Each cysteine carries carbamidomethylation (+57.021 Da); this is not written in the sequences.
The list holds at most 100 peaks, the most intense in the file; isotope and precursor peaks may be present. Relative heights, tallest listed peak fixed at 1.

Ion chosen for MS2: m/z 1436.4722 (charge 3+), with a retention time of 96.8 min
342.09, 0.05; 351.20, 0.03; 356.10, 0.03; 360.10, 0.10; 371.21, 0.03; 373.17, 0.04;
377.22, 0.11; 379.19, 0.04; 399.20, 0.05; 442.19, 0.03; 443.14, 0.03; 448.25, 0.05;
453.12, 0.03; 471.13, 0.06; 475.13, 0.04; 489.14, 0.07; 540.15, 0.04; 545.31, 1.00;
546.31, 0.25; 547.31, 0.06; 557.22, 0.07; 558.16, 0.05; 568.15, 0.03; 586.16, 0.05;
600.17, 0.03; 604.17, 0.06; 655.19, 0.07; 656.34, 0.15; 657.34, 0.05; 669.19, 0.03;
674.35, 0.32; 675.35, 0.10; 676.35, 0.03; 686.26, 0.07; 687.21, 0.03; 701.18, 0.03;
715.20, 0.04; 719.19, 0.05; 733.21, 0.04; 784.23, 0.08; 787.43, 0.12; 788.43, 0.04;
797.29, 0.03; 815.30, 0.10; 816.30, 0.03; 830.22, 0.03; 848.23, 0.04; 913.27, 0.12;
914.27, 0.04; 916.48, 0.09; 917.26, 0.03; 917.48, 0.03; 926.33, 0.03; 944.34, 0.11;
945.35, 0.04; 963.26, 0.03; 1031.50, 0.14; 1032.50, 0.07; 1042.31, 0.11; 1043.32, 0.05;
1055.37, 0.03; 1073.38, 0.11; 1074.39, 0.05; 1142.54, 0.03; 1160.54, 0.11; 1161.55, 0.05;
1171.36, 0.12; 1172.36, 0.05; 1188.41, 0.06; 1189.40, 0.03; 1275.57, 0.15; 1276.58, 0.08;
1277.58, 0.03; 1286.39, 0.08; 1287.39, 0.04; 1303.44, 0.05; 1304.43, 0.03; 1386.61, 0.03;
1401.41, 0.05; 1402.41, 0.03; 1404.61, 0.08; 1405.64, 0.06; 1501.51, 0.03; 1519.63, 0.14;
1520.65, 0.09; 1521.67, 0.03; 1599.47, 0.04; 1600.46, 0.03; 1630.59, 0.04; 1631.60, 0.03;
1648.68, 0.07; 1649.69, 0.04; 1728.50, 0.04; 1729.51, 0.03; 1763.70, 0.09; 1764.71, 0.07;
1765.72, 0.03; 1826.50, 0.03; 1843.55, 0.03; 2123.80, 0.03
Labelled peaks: y3+ +VMK 377.22, y4+ +A 448.25, y5+ +P 545.31, y6+ +E 674.35, y7+ +I 787.43, y8+ +E 916.48, y9+ +D 1031.50, y10+ +E 1160.54, y11+ +D 1275.57, y12+ +E 1404.61, y13+ +D 1519.63, y14+ +E 1648.68, y15+ +D 1763.70, b3+ +KED 373.17, b5+ +S[Phospho]D 655.19, b6+ +E 784.23, b7+ +E 913.27, b8+ +E 1042.31, b9+ +E 1171.36, b10+ +D 1286.39, b11+ +D 1401.41, b14+ +S[Phospho]EE 1826.50, y6-H2O+ 656.34, y10-H2O+ 1142.54, y12-H2O+ 1386.61, b4-H3PO4+ 442.19, b5-H3PO4+ 557.22, b6-H3PO4+ 686.26, b7-H3PO4+ 815.30, b8-H3PO4+ 944.34, b9-H3PO4+ 1073.38, b10-H3PO4+ 1188.41, b11-H3PO4+ 1303.44, b13-H3PO4+ 1599.47, b14-H3PO4+ 1728.50, b15-H3PO4+ 1843.55, EDD-H2O internal 342.09, EDD internal 360.10, PAVM internal 399.20, DDED internal 475.13, EEDD internal 489.14, y5+ 13C 546.31, y5+ 13C2 547.31, y6-H2O+ 13C 657.34, y6+ 13C 675.35, y6+ 13C2 676.35, y7+ 13C 788.43, b7-H3PO4+ 13C 816.30, b7+ 13C 914.27, y8+ 13C 917.48, y9+ 13C 1032.50, b8+ 13C 1043.32, b9-H3PO4+ 13C 1074.39, y10+ 13C 1161.55, b9+ 13C 1172.36, b10-H3PO4+ 13C 1189.40, b10+ 13C 1287.39, b11+ 13C 1402.41, b13-H3PO4+ 13C 1600.46, y14+ 13C 1649.69, b14-H3PO4+ 13C 1729.51, y15+ 13C 1764.71, y15+ 13C2 1765.72
Peptide: KEDS[Phospho]DEEEEDDS[Phospho]EEDDEDDEDEDEDEDEIEPAVMK [firm]
Theoretical neutral mass: 4306.3997 Da; Precursor error: -1.1 ppm; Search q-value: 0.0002; Observed mass: 4306.395 Da; Residues the ladder does not order: K1-D3, S4-D5, S12-E14, D15-E20, V33-K35

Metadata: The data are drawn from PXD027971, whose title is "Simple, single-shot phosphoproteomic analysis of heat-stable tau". Species listed for the study: Macaca mulatta and Rattus norvegicus. Sample details: material: dorsolateral prefrontal cortex; time: 7 years of age; age group: young; extract: heat-stable fraction, TiO2 phosphopeptide enrichment. enzyme=trypsin. MS instrument: Q Exactive.